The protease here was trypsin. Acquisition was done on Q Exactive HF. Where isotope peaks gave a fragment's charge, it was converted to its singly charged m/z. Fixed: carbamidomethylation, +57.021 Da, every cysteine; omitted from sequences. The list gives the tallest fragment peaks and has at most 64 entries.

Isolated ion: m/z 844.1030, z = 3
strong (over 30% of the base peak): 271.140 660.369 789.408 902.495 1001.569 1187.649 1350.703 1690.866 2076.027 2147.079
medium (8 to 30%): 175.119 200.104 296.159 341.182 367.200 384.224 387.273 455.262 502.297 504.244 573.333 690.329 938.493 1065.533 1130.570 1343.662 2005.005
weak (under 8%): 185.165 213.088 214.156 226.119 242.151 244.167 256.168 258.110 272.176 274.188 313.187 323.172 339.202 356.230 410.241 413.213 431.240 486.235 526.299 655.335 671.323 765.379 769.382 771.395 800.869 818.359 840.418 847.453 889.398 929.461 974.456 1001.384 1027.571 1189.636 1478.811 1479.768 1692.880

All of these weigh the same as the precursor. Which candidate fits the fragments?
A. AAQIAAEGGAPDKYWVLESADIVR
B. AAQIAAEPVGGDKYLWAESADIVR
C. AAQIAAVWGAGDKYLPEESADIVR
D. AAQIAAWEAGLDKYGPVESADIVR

AAQIAAEGGAPDKYWVLESADIVR, choice A.

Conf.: secure, 99%
Matched peaks: {"175.119": "y1", "200.104": "int(AQ)", "213.088": "int(PD)", "214.156": "int(QI-CO)", "226.119": "int(GAP)", "242.151": "int(QI)", "256.168": "int(IAA)", "258.110": "int(AEG)", "271.140": "b3", "274.188": "y2", "313.187": "int(AQI)", "341.182": "int(PDK)", "356.230": "a4", "367.200": "b4-NH3", "384.224": "b4", "387.273": "y3", "455.262": "b5", "502.297": "y4", "504.244": "int(PDKY)", "526.299": "b6", "573.333": "y5", "655.335": "b7", "660.369": "y6", "690.329": "int(PDKYW)", "765.379": "b15²⁺", "769.382": "b9", "771.395": "y7-H2O", "789.408": "y7", "840.418": "b10", "902.495": "y8", "929.461": "y17-H2O²⁺", "938.493": "y17²⁺", "1001.569": "y9", "1065.533": "y20-NH3²⁺", "1130.570": "y21²⁺", "1187.649": "y10", "1343.662": "b14", "1350.703": "y11", "1478.811": "y12", "1690.866": "y14", "2005.005": "y18", "2076.027": "y19", "2147.079": "y20"}